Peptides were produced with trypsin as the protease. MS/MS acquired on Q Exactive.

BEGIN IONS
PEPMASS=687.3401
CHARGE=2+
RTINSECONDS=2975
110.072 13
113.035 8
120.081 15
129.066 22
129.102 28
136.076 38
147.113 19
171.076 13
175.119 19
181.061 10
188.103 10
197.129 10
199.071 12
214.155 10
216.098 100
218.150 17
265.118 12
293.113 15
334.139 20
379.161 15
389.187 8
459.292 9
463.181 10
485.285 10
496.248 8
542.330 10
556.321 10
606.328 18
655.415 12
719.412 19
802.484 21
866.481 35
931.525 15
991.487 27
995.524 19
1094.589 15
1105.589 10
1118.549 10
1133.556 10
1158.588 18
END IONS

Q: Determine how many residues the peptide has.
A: Its length is 11 residues.

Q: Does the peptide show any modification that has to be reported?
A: Yes (oxidation on M7).

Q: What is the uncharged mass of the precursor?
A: With 1.00728 as the proton mass, (m/z − 1.00728) × 2 = 1372.666 Da.

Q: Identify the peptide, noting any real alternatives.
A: TNYEFLM[+15.9949]QIAK [0.99]

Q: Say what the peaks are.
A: imm F 120.081, y1-18 129.102, imm Y 136.076, y1 147.113, a2 188.103, b2-17 199.071, b2 216.098, y2 218.150, int YE-28 265.118, int YE 293.113, b3 379.161, int LM[+15.9949]Q 389.187, y4 459.292, y5-64 542.330, y5 606.328, y6-64 655.415, y6 719.412, y7-64 802.484, y7 866.481, y8-64 931.525, y8 995.524, y9-64 1094.589, y9 1158.588

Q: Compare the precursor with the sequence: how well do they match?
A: The calculated m/z is 687.3421, so the error is -2.9 ppm.

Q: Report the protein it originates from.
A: Transcription termination factor Rho (rho, Q0RD98), residues 775 to 785.

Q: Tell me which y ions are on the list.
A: y1, y2, y4, y5, y6, y7, y8 and y9.

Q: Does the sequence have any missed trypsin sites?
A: It has none.